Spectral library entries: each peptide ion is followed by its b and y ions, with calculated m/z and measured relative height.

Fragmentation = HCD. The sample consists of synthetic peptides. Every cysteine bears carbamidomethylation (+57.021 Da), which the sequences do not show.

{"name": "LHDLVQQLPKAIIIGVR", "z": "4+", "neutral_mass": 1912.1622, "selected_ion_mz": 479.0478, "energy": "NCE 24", "mz_values": [166.1080, 175.1190, 222.6501, 251.1503, 274.1874, 279.1921, 331.2088, 353.6978, 366.1772, 417.7271, 444.2929, 445.9539, 474.2691, 483.8266, 540.3686, 557.3770, 578.3297, 586.8430, 604.3979, 622.3615, 668.4272, 678.9036, 706.3882, 735.4456, 741.4981, 834.4468, 947.5309, 966.6459], "intensity_values": [2, 5, 19, 7, 5, 3, 100, 3, 5, 6, 85, 2, 3, 26, 12, 12, 19, 4, 11, 62, 4, 84, 8, 44, 3, 11, 24, 1], "label": ["y(3)^2+", "y(1)", "y(4)^2+", "b(2)", "y(2)", "y(5)^2+", "y(3)", "b(6)^2+", "b(3)", "b(7)^2+", "y(4)", "y(12)^3+", "b(8)^2+", "y(9)^2+", "y(10)^2+", "y(5)", "b(5)", "b(10)^2+", "y(11)^2+", "b(11)^2+", "y(12)^2+", "b(12)^2+", "b(6)", "b(13)^2+", "y(7)", "b(7)", "b(8)", "y(9)"]}

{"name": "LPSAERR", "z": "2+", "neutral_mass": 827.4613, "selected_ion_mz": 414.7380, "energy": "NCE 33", "mz_values": [175.1190, 211.1441, 266.1535, 309.6695, 331.2201, 358.1959, 460.2627, 498.2558, 531.2997, 618.3318, 654.3569, 715.3846], "intensity_values": [26, 3, 2, 4, 8, 100, 1, 2, 4, 13, 3, 10], "label": ["y(1)", "b(2)", "y(4)^2+", "y(5)^2+", "y(2)", "y(6)^2+", "y(3)", "b(5)", "y(4)", "y(5)", "b(6)", "y(6)"]}

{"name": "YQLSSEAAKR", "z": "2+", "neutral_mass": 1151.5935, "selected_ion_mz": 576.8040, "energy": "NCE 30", "mz_values": [175.1190, 292.1292, 303.2139, 374.2510, 374.7010, 405.2133, 431.2431, 445.2881, 492.2453, 495.2724, 574.3307, 661.3628, 748.3948, 861.4789, 989.5374], "intensity_values": [6, 68, 1, 2, 2, 8, 10, 6, 1, 10, 5, 17, 54, 100, 2], "label": ["y(1)", "b(2)", "y(2)", "y(3)", "y(7)^2+", "b(3)", "y(8)^2+", "y(4)", "b(4)", "y(9)^2+", "y(5)", "y(6)", "y(7)", "y(8)", "y(9)"]}

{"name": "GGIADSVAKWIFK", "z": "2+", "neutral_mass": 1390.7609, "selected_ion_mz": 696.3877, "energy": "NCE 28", "mz_values": [147.1128, 228.1343, 294.1812, 299.1714, 407.2653, 414.1983, 489.7922, 501.2303, 547.3057, 549.8007, 582.8242, 593.3446, 600.2988, 639.3663, 667.8770, 671.3359, 721.4396, 792.4767, 799.4308, 891.5451, 978.5771, 985.5101, 1093.6040, 1098.5942, 1164.6411, 1245.6626], "intensity_values": [45, 55, 100, 25, 20, 16, 11, 7, 16, 4, 54, 30, 7, 16, 27, 12, 21, 41, 5, 27, 38, 32, 52, 62, 30, 21], "label": ["y(1)", "b(3)", "y(2)", "b(4)", "y(3)", "b(5)", "y(8)^2+", "b(6)", "y(9)^2+", "b(11)^2+", "y(10)^2+", "y(4)", "b(7)", "y(11)^2+", "y(12)^2+", "b(8)", "y(5)", "y(6)", "b(9)", "y(7)", "y(8)", "b(10)", "y(9)", "b(11)", "y(10)", "b(12)"]}